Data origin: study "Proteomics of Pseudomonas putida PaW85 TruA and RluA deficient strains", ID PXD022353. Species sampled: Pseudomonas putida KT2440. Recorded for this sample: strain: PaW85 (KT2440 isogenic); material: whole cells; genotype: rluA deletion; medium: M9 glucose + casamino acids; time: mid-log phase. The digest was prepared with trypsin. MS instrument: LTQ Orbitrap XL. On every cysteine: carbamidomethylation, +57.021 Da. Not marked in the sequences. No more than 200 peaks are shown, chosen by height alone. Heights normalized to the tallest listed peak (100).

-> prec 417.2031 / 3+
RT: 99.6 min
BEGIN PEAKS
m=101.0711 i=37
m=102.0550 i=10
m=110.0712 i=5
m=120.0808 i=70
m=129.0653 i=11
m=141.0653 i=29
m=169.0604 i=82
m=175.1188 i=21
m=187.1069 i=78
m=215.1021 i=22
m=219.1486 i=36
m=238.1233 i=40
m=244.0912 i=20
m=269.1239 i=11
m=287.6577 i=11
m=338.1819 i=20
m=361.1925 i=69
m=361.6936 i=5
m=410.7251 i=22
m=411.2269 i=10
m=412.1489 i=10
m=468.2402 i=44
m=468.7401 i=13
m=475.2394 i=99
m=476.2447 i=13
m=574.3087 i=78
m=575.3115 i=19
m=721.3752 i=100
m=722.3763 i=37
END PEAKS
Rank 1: EGGADVFVHYR
Conf.: secure
PTMs: none
Chemical formula: C56H80N16O17
Calculated mass: 1248.5887 Da
Share of listed intensity explained: 93%
Organism: Pseudomonas putida
Precursor neutral mass: 1248.587 Da
Order taken from the database: E1-G3
Labelled peaks:
y1: 175.1188
y2: 338.1819
y3: 475.2394
y3²⁺: 238.1233
y4: 574.3087
y4²⁺: 287.6577
y5: 721.3752
y5²⁺: 361.1925
y6²⁺: 410.7251
y7²⁺: 468.2402
b3: 244.0912
b2-H2O: 169.0604
b5-H2O: 412.1489
a1: 102.0550
internal-GA-CO: 101.0711
internal-GA: 129.0653
internal-DV-CO: 187.1069
internal-DV: 215.1021
immonium H: 110.0712
immonium F: 120.0808
y5²⁺ isotope: 361.6936
y6²⁺ isotope: 411.2269
y7²⁺ isotope: 468.7401
y3 isotope: 476.2447
y4 isotope: 575.3115
y5 isotope: 722.3763